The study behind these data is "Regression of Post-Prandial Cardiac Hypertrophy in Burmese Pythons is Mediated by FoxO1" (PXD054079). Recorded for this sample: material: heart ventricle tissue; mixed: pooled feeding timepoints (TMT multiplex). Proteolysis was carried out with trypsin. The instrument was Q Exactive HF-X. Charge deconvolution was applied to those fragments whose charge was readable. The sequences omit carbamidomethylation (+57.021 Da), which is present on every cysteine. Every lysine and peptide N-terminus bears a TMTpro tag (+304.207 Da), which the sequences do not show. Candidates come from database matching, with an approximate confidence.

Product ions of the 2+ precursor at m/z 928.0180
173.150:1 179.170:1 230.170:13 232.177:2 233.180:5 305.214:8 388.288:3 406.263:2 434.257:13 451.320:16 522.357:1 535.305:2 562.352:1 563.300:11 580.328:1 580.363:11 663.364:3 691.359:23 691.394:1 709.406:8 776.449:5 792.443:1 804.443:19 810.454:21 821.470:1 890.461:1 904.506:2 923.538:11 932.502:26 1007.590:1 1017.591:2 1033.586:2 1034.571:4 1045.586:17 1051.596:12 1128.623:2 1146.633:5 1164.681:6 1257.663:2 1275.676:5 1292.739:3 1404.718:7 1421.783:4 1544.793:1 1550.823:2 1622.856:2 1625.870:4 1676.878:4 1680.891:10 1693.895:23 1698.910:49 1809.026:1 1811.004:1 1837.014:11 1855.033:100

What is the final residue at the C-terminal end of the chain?
Lysine, written K.

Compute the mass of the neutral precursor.
It is 1854.021 Da, since (m/z − 1.00728) × 2 gives that value.

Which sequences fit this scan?
EEQIQITEEK
Certainty: confident, 99%
Not ruled out: none close

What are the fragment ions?
451.320 y1; 580.363 y2; 709.406 y3; 810.454 y4; 923.538 y5; 1051.596 y6; 1164.681 y7; 1292.739 y8; 1421.783 y9; 434.257 b1; 563.300 b2; 691.359 b3; 804.443 b4; 932.502 b5; 1045.586 b6; 1146.633 b7; 1275.676 b8; 1404.718 b9; 562.352 y2-H2O; 691.394 y3-H2O; 792.443 y4-H2O; 1033.586 y6-H2O; 1034.571 y6-NH3; 1128.623 b7-H2O; 1257.663 b8-H2O; 406.263 a1; 535.305 a2; 663.364 a3; 776.449 a4; 904.506 a5; 1017.591 a6; 1855.033 parent; 305.214 intact tag